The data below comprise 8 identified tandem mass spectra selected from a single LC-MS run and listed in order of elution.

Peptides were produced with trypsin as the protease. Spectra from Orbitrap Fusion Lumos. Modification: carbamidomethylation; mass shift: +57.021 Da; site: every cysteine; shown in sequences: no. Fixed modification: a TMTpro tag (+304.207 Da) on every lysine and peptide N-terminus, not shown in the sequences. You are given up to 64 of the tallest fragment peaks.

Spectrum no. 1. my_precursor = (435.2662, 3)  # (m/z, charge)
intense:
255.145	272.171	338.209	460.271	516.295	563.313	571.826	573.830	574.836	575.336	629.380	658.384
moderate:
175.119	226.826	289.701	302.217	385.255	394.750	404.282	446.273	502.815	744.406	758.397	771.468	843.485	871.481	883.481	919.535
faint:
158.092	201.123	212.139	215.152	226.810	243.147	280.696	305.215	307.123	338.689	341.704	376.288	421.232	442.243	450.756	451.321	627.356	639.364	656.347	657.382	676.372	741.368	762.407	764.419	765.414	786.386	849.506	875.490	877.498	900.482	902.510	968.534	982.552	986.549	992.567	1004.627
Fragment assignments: 175.119 is y(1) +R, 272.171 is y(2) +P, 385.255 is y(3) +I, 516.295 is y(4) +M, 629.380 is y(5) +I, 744.406 is y(6) +D, 450.756 is y(7)²⁺ +R, 404.282 is b(1) +V, 280.696 is b(2)²⁺ +R, 338.209 is b(3)²⁺ +D, 394.750 is b(4)²⁺ +I, 919.535 is b(5) +M, 460.271 is b(5)²⁺, 158.092 is y(1)-NH3, 255.145 is y(2)-NH3, 883.481 is y(7)-NH3, 442.243 is y(7)-NH3²⁺, 658.384 is b(3)-NH3, 771.468 is b(4)-NH3, 902.510 is b(5)-NH3, 376.288 is a(1), 305.215 is intact tag
Peptide: VRDIMIPR (prob. 0.99)

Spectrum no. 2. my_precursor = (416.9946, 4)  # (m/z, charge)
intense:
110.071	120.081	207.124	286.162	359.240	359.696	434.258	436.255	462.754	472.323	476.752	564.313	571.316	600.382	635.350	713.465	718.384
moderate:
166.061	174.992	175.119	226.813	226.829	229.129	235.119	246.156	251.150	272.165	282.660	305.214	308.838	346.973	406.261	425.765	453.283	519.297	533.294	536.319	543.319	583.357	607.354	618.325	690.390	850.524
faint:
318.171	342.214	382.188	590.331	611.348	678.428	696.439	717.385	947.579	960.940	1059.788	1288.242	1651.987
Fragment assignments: 175.119 is y(1) +R, 246.156 is y(2) +A, 359.240 is y(3) +I, 472.323 is y(4) +I, 600.382 is y(5) +Q, 713.465 is y(6) +L, 850.524 is y(7) +H, 425.765 is y(7)²⁺, 947.579 is y(8) +P, 434.258 is b(1) +E, 571.316 is b(2) +H, 286.162 is b(2)²⁺, 718.384 is b(3) +F, 359.696 is b(3)²⁺, 476.752 is b(5)²⁺ +PH, 318.171 is b(5)³⁺, 533.294 is b(6)²⁺ +L, 229.129 is y(2)-NH3, 342.214 is y(3)-NH3, 583.357 is y(5)-NH3, 696.439 is y(6)-NH3, 406.261 is a(1), 543.319 is a(2), 690.390 is a(3), 207.124 is PH-CO internal, 235.119 is PH internal, 251.150 is HL internal, 382.188 is HFP internal, 110.071 is Imm-H, 120.081 is Imm-F, 305.214 is intact tag
Peptide: EHFPHLQIIAR (prob. 0.99)

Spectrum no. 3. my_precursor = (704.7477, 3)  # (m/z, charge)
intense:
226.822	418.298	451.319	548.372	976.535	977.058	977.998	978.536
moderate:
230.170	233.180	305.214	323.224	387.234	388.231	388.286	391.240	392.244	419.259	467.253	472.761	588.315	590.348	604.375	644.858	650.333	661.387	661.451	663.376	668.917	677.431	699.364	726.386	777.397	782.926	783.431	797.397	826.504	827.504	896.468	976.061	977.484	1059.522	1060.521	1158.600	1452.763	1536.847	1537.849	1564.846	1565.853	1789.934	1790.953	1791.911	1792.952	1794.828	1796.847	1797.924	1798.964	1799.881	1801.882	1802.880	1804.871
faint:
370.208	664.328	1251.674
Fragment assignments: 451.319 is y(1) +K, 548.372 is y(2) +P, 661.451 is y(3) +L, 1537.849 is y(10), 419.259 is b(1) +N, 777.397 is b(5), 467.253 is b(6)²⁺ +R, 588.315 is b(8)²⁺ +LE, 644.858 is b(9)²⁺ +L, 726.386 is b(10)²⁺ +Y, 1564.846 is b(11) +L, 782.926 is b(11)²⁺, 1158.600 is b(8)-NH3, 1536.847 is a(11), 305.214 is intact tag, 1565.853 is b(11)+i
Peptide: NGVSDRLELYLPK (prob. 0.99)

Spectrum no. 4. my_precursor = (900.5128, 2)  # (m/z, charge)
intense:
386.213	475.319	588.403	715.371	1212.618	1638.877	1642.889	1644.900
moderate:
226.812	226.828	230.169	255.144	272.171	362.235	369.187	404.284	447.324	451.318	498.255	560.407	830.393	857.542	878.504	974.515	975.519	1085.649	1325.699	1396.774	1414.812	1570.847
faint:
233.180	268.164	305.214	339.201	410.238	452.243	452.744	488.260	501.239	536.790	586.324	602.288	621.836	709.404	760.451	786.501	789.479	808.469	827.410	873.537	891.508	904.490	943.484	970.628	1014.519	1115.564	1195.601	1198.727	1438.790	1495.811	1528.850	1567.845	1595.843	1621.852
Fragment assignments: 272.171 is y(2) +PR, 386.213 is y(3) +N, 501.239 is y(4) +D, 602.288 is y(5) +T, 715.371 is y(6) +I, 830.393 is y(7) +D, 943.484 is y(8) +L, 1014.519 is y(9) +A, 1115.564 is y(10) +T, 1212.618 is y(11) +P, 1325.699 is y(12) +L, 1438.790 is y(13) +L, 362.235 is b(1) +G, 475.319 is b(2) +L, 588.403 is b(3) +L, 786.501 is b(5) +PT, 857.542 is b(6) +A, 970.628 is b(7) +L, 1085.649 is b(8) +D, 1198.727 is b(9) +I, 1414.812 is b(11) +TD, 1528.850 is b(12) +N, 255.144 is y(2)-NH3, 369.187 is y(3)-NH3, 1195.601 is y(11)-NH3, 447.324 is a(2), 560.407 is a(3), 891.508 is parent-H2O²⁺, 498.255 is PTALD internal, 305.214 is intact tag
Peptide: GLLPTALDITDNPR (prob. 0.99)

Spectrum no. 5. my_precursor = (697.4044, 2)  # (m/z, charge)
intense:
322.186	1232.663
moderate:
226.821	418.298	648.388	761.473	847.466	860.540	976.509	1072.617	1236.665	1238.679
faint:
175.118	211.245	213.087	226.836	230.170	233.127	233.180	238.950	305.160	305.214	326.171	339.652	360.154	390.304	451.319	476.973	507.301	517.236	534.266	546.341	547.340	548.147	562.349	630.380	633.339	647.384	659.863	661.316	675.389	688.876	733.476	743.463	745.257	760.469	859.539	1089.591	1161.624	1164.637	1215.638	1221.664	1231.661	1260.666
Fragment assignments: 175.118 is y(1) +R, 322.186 is y(2) +F, 534.266 is y(4) +PD, 633.339 is y(5) +V, 847.466 is y(7) +TL, 976.509 is y(8) +E, 418.298 is b(1) +I, 547.340 is b(2) +E, 648.388 is b(3) +T, 761.473 is b(4) +L, 860.540 is b(5) +V, 1072.617 is b(7) +PD, 305.160 is y(2)-NH3, 517.236 is y(4)-NH3, 630.380 is b(3)-H2O, 743.463 is b(4)-H2O, 390.304 is a(1), 733.476 is a(4), 213.087 is PD internal, 360.154 is PDF internal, 305.214 is intact tag
Peptide: IETLVPDFR (prob. 0.99)

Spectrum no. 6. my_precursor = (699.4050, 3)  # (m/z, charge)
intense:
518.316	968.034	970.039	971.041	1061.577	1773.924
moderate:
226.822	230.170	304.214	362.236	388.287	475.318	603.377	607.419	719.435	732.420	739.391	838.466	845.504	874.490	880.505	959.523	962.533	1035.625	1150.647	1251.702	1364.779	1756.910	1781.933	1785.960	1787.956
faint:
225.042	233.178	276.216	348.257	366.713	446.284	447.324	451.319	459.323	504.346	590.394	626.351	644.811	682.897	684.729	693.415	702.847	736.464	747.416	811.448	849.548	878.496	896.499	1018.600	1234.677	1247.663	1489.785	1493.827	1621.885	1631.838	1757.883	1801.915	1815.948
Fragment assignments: 607.419 is y(2) +KR, 304.214 is y(2)²⁺, 736.464 is y(3) +E, 849.548 is y(4) +I, 1035.625 is y(5) +W, 518.316 is y(5)²⁺, 1150.647 is y(6) +D, 1251.702 is y(7) +T, 626.351 is y(7)²⁺, 1364.779 is y(8) +I, 682.897 is y(8)²⁺, 1493.827 is y(9) +E, 747.416 is y(9)²⁺, 1621.885 is y(10) +Q, 811.448 is y(10)²⁺, 362.236 is b(1) +G, 475.318 is b(2) +L, 603.377 is b(3) +Q, 732.420 is b(4) +E, 845.504 is b(5) +I, 1061.577 is b(7) +TD, 1247.663 is b(8) +W, 1489.785 is b(10) +IE, 590.394 is y(2)-NH3, 719.435 is y(3)-NH3, 1018.600 is y(5)-NH3, 1234.677 is y(7)-NH3, 447.324 is a(2)
Peptide: GLQEITDWIEKR (prob. 0.99)

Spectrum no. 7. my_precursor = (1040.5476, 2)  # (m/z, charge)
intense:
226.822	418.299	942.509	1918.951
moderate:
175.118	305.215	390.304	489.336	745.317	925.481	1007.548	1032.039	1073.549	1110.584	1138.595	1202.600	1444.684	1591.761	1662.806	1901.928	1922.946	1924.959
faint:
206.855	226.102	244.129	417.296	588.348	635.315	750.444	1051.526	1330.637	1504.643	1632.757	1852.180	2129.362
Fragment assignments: 175.118 is y(1) +R, 635.315 is y(5), 942.509 is y(8) +PPL, 1073.549 is y(9) +M, 1202.600 is y(10) +E, 1330.637 is y(11) +Q, 1444.684 is y(12) +N, 1591.761 is y(13) +F, 1662.806 is y(14) +A, 418.299 is b(1) +L, 489.336 is b(2) +A, 750.444 is b(4) +FN, 1007.548 is b(6) +QE, 1138.595 is b(7) +M, 925.481 is y(8)-NH3, 390.304 is a(1), 1032.039 is parent-NH3²⁺, 305.215 is intact tag
Peptide: LAFNQEMPPLMSIER (prob. 0.99)

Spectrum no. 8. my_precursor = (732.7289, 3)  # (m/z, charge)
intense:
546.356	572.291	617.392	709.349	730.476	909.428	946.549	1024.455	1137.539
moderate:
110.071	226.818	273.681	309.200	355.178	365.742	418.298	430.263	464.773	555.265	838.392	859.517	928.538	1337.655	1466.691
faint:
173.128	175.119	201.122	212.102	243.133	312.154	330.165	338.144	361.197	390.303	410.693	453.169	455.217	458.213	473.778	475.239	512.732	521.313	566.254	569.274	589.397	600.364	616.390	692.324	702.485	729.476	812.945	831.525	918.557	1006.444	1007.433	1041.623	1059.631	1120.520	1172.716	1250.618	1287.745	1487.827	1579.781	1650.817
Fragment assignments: 175.119 is y(1) +R, 361.197 is y(2) +W, 475.239 is y(3) +N, 572.291 is y(4) +P, 709.349 is y(5) +H, 355.178 is y(5)²⁺, 838.392 is y(6) +E, 909.428 is y(7) +A, 455.217 is y(7)²⁺, 1024.455 is y(8) +D, 512.732 is y(8)²⁺, 1137.539 is y(9) +L, 569.274 is y(9)²⁺, 1250.618 is y(10) +I, 1337.655 is y(11) +S, 1466.691 is y(12) +E, 1579.781 is y(13) +L, 1650.817 is y(14) +A, 418.298 is b(1) +I, 546.356 is b(2) +Q, 617.392 is b(3) +A, 730.476 is b(4) +L, 859.517 is b(5) +E, 946.549 is b(6) +S, 1059.631 is b(7) +I, 1172.716 is b(8) +L, 1287.745 is b(9) +D, 1487.827 is b(11) +AE, 812.945 is b(12)²⁺ +H, 458.213 is y(3)-NH3, 555.265 is y(4)-NH3, 692.324 is y(5)-NH3, 410.693 is y(6)-H2O²⁺, 1006.444 is y(8)-H2O, 1007.433 is y(8)-NH3, 1120.520 is y(9)-NH3, 600.364 is b(3)-NH3, 928.538 is b(6)-H2O, 1041.623 is b(7)-H2O, 390.303 is a(1), 589.397 is a(3), 702.485 is a(4), 831.525 is a(5), 918.557 is a(6), 173.128 is SI-CO internal, 201.122 is SI internal, 212.102 is PN internal, 243.133 is LE internal, 312.154 is LES-H2O internal, 330.165 is LES internal, 338.144 is AEH internal, 453.169 is DAEH internal, 110.071 is Imm-H
Peptide: IQALESILDAEHPNWR (prob. 0.99)